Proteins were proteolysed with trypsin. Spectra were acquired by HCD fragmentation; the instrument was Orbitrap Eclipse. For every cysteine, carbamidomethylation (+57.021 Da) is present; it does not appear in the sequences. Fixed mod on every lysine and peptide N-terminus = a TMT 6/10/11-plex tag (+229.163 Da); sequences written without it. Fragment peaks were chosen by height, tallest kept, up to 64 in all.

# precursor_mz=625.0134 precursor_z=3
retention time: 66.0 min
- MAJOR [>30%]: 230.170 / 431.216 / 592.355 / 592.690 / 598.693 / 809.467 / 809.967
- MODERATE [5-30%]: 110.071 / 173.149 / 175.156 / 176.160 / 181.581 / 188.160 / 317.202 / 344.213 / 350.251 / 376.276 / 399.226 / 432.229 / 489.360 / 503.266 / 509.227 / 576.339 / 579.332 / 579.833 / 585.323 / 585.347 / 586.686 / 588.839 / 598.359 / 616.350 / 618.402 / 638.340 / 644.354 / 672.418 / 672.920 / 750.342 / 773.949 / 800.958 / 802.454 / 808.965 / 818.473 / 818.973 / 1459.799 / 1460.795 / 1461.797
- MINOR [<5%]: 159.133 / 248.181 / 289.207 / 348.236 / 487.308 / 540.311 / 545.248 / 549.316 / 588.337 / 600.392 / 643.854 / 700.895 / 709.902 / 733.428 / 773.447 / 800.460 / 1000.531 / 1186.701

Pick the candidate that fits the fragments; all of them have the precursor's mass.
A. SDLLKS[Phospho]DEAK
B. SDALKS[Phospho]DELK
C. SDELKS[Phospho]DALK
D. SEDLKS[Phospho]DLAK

B fits best. Matching b and y ions: 3 for A, 9 for B, 4 for C and 2 for D.

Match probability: 0.99
Ions assigned: [(230.170, "cleaved tag"), (592.355, "precursor-H3PO4+++"), (432.229, "b2"), (376.276, "y1"), (618.402, "y3"), (579.833, "b7-H3PO4++ isotope"), (489.360, "y2"), (503.266, "b3"), (579.332, "b7-H3PO4++"), (672.920, "y8-H3PO4++ isotope"), (802.454, "y5-H3PO4"), (616.350, "b4"), (317.202, "b1"), (672.418, "y8-H3PO4++"), (644.354, "b8-H3PO4++ isotope"), (600.392, "y3-H2O"), (487.308, "b5++"), (643.854, "b8-H3PO4++"), (733.428, "y4"), (289.207, "a1")]